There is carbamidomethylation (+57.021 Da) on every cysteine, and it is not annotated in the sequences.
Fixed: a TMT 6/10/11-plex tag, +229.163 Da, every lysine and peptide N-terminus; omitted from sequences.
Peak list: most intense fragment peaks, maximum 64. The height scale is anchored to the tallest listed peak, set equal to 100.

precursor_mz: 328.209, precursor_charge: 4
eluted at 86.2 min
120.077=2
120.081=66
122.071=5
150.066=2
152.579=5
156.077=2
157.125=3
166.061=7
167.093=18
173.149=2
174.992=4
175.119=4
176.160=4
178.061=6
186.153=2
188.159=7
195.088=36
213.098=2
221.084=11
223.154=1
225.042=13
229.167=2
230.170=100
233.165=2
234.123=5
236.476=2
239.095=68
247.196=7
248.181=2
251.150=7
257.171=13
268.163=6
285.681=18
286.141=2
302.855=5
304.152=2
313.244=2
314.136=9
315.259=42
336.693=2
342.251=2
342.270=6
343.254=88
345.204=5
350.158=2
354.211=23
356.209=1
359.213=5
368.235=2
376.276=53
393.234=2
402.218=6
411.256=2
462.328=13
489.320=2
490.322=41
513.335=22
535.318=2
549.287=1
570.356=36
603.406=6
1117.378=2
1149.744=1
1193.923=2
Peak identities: y1 = 376.276; y2 = 513.335; y2++ = 257.171; y3 = 570.356; y3++ = 285.681; y4++ = 354.211; y4+++ = 236.476; b1 = 343.254; b2 = 490.322; b3 = 603.406; a1 = 315.259; a2 = 462.328; internal HG-CO = 167.093; internal HG = 195.088; internal IH-CO = 223.154; internal IH = 251.150; Imm-F = 120.081; whole tag = 230.170
Likeliest peptide: IFIHGHK
Conf.: near certain
Close rivals: none found
Modified residues: only the fixed ones | Molecular formula: C57[13C]8H102N14[15N]2O12 | Calculated monoisotopic mass: 1308.8072 Da | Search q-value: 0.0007 | Species: Homo sapiens | Neutral mass: 1308.807 Da

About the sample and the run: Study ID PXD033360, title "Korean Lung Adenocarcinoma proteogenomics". The analysed material came from Homo sapiens. Experimental condition: material: lung tissue; clinical group: never-smoker lung adenocarcinoma without EGFR or ALK alteration; extract: tryptic peptides, high-pH reversed-phase fraction, global proteome; fraction: 6. Protease used: trypsin. Instrument and fragmentation method: Q Exactive, HCD.